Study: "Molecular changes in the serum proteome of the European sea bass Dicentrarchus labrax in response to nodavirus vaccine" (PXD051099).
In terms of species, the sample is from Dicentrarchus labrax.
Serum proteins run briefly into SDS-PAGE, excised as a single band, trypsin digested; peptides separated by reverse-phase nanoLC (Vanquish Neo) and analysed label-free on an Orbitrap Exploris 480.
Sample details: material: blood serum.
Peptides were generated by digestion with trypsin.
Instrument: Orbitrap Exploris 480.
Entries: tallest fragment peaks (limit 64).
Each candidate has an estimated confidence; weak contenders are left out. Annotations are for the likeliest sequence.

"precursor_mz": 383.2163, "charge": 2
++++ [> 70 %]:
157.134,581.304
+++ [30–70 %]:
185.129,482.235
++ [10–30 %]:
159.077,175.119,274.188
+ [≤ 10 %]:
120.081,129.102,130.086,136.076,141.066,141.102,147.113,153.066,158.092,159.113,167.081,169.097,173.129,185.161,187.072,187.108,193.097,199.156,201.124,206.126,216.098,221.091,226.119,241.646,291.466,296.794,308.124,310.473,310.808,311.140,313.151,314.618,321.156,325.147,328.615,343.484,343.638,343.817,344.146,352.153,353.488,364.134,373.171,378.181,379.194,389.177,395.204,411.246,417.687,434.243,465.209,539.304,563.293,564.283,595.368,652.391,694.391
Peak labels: y1 = 175.119 | y3 = 395.204 | y4 = 482.235 | y5 = 581.304 | y6 = 694.391 | b2 = 185.129 | y1-NH3 = 158.092 | y2-NH3 = 321.156 | y3-NH3 = 378.181 | y4-NH3 = 465.209 | y5-H2O = 563.293 | y5-NH3 = 564.283 | a2 = 157.134 | internal VS-CO = 159.113 | internal VS-H2O = 169.097 | internal VS = 187.108 | internal GY-CO = 193.097 | internal GY = 221.091 | internal SGY = 308.124 | imm. Y = 136.076
Likeliest peptide: AIVSGYR
Confidence in the match: 0.99
Formula: C34H56N10O10; Precursor mass error: -0.1 ppm; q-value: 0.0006; Protein: Fibronectin (fn1b, A0A8C4NUH6); Location: 1022-1028; Species: Dicentrarchus labrax; Observed mass: 764.418 Da; Residues the ladder does not order: G5-Y6